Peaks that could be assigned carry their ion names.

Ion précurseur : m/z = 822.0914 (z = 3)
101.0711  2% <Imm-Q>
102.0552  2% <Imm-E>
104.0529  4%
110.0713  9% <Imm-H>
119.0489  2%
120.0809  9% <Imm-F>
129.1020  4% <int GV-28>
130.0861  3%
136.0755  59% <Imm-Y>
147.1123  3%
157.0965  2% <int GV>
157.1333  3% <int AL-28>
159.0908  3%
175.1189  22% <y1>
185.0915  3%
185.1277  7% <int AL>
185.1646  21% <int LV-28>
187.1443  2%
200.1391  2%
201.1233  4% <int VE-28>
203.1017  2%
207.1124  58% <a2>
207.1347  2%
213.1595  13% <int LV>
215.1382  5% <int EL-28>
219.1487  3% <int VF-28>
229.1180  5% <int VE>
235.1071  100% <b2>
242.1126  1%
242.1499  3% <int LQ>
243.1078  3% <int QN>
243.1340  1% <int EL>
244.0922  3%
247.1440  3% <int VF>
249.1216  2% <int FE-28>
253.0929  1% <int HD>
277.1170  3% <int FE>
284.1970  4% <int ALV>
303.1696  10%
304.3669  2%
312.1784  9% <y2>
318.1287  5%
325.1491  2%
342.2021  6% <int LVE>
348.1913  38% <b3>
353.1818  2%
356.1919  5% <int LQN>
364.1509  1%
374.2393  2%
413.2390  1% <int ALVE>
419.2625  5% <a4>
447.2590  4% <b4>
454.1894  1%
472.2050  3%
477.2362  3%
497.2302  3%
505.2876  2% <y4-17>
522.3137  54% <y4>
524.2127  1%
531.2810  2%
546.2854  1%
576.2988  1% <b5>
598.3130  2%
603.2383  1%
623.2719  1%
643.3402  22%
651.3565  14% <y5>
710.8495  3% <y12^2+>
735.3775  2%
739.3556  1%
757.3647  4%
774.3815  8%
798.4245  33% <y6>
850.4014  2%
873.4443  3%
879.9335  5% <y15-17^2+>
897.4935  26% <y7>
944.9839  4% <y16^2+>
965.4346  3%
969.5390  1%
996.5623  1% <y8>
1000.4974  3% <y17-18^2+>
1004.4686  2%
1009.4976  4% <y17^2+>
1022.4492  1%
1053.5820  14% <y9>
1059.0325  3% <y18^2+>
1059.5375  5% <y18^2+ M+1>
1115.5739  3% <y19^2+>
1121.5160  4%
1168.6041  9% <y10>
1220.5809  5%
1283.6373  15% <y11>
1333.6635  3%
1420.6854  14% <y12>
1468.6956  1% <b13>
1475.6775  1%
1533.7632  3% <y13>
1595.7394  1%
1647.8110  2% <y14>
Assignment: YALVELQNLHDDGVVFEPIHR (high)
Modified residues: none
Formula: C112H170N30O33
Theoretical neutral mass: 2463.2547 Da
Precursor error: -0.9 ppm
Explained intensity: 83%
Cleavages seen: 17 of 20
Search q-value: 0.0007
Observed mass: 2463.252 Da
Residues whose order the peaks leave open: Y1-A2, L6-Q7, P18-I19

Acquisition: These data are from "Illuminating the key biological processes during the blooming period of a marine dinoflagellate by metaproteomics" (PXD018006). The sample was sourced from Prorocentrum donghaiense. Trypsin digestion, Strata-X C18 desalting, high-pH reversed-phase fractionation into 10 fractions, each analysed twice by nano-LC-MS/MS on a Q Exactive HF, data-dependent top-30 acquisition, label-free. Recorded for this sample: material: cells (field phytoplankton); setting: coastal sea, dinoflagellate bloom area; extract: tryptic peptides, high-pH reversed-phase fraction. The proteins had been digested by trypsin. Spectra from Q Exactive HF, fragmentation method HCD.